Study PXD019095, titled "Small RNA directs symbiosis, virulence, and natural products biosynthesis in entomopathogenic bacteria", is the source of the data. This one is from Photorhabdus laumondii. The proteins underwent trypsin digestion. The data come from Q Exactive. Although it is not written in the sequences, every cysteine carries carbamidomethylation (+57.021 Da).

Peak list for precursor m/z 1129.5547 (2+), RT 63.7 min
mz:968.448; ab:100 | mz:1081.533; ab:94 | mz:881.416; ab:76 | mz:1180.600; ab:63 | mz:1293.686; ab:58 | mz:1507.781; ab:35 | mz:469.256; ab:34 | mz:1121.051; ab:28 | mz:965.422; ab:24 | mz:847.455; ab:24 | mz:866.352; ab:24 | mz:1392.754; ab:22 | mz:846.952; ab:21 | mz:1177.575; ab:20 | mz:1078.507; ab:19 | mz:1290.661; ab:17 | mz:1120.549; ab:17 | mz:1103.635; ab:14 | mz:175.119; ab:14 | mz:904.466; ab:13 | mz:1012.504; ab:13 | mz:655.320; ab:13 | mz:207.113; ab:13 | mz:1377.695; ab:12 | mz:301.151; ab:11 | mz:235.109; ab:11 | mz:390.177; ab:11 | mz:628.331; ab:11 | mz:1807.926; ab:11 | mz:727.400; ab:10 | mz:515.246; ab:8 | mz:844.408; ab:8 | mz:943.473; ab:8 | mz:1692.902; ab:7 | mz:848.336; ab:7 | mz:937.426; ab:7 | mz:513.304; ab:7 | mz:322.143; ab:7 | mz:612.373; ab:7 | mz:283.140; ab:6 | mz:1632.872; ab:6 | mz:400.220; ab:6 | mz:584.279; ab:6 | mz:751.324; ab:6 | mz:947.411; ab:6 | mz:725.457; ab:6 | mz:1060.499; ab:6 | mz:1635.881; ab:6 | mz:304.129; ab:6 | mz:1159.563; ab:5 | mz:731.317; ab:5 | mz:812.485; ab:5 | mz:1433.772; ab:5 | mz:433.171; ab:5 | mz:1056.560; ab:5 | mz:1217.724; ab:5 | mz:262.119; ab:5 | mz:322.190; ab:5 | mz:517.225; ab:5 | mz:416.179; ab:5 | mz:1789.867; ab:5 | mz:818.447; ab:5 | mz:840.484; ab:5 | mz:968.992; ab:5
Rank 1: SFSEDGKDVLVLSPEADFFR (0.99)
Modified residues: none; Elemental formula: C102H152N24O34; Calculated mass: 2257.0903 Da; Mass error: +2.0 ppm; Share of listed intensity explained: 86%; Source protein: Protein HflC (hflC, A0A6L9JP40); Position in protein: 305-324; Organism: Photorhabdus laumondii
Annotation:
- y1, 175.119
- a2, 207.113
- b2, 235.109
- internal-DGK, 301.151
- b3-H2O, 304.129
- b3, 322.143
- y2, 322.190
- internal-GKDV, 400.220
- internal-DGKD, 416.179
- b4-H2O, 433.171
- y3, 469.256
- y4, 584.279
- y5, 655.320
- b7, 751.324
- y14 2+, 818.447
- y15 2+, 846.952
- y15 2+ isotope, 847.455
- b8-H2O, 848.336
- b8, 866.352
- y7, 881.416
- y16 2+, 904.466
- a9, 937.426
- b9-H2O, 947.411
- b9, 965.422
- y8, 968.448
- y18 2+, 1012.504
- b10-H2O, 1060.499
- b10, 1078.507
- y9, 1081.533
- precursor-H2O 2+, 1120.549
- precursor-NH3 2+, 1121.051
- b11-H2O, 1159.563
- b11, 1177.575
- y10, 1180.600
- b12, 1290.661
- y11, 1293.686
- b13, 1377.695
- y12, 1392.754
- y13, 1507.781
- y14, 1635.881
- y15, 1692.902
- b17, 1789.867
- y16, 1807.926